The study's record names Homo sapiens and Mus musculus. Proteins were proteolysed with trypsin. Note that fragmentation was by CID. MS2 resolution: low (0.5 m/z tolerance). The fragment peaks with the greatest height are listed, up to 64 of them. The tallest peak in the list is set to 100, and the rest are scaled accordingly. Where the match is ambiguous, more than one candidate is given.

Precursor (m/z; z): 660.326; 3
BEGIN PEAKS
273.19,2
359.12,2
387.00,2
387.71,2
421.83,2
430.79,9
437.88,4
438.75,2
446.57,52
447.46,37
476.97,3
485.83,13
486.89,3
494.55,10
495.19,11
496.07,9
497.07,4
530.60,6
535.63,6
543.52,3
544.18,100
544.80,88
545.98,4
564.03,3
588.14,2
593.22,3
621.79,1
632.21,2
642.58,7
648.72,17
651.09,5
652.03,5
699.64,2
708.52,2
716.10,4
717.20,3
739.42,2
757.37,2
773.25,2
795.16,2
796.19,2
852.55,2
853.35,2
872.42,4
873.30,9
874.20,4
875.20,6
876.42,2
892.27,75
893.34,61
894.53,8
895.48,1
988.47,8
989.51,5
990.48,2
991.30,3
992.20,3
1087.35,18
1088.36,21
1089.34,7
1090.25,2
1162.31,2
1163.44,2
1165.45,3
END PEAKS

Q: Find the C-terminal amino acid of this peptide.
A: Arginine, R.

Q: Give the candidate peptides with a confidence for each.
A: (tmt)-TEGAQGSQVPGSSSNSTR - 99%

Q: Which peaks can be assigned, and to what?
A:
  476.97 y4
  564.03 y5
  651.09 y6
  795.16 y8
  892.27 y9
  446.57 y9++
  991.30 y10
  716.10 b5
  430.79 b7++
  988.47 b8
  494.55 b8++
  1087.35 b9
  544.18 b9++
  852.55 b16++
  989.51 b8 isotope

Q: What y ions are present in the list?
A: y4, y5, y6, y8, y9 and y10.